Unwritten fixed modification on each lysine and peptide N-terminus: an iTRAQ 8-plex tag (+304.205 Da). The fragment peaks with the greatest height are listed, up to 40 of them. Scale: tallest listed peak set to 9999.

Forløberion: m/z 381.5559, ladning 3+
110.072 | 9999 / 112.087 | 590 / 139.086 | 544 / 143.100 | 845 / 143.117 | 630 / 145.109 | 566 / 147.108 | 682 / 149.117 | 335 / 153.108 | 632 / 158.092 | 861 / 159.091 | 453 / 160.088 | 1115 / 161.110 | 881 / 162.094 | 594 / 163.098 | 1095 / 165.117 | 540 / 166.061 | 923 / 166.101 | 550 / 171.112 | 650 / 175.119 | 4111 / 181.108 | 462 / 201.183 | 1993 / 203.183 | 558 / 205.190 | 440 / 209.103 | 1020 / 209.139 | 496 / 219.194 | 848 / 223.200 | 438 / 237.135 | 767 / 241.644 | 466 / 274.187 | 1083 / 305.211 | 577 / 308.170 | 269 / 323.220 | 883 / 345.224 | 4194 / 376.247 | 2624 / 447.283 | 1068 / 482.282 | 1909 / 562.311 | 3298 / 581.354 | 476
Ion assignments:
110.072: immonium H
345.224: y3
175.119: y1
562.311: b3
376.247: b1
482.282: y4
274.187: y2
447.283: b2
209.103: HA internal
158.092: y1-NH3
237.135: VH internal
171.112: AV internal
143.117: AV-CO internal
112.087: immonium R-NH3
305.211: intact tag
209.139: VH-CO internal
581.354: y5
241.644: y4++
181.108: HA-CO internal
308.170: VHA internal
Hits:
1) AADVHAVR (prob. 0.99)
Formula: C42[13C]7H83N16[15N]O14
Precursor error: -4.5 ppm
Explained intensity: 70%
Bonds covered: 7 of 7
Measured neutral mass: 1141.646 Da

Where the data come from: The sample under study is from Acanthochromis polyacanthus. Recorded for this sample: material: whole brain; time: juvenile, 5 weeks old; extract: protein, tryptic peptides, SCX fractionated; mixed channels: control and elevated CO2 (short-term, long-term, inter-generational) for sensitive and tolerant parental phenotypes. The proteins were cleaved with trypsin. Spectra from Q Exactive HF.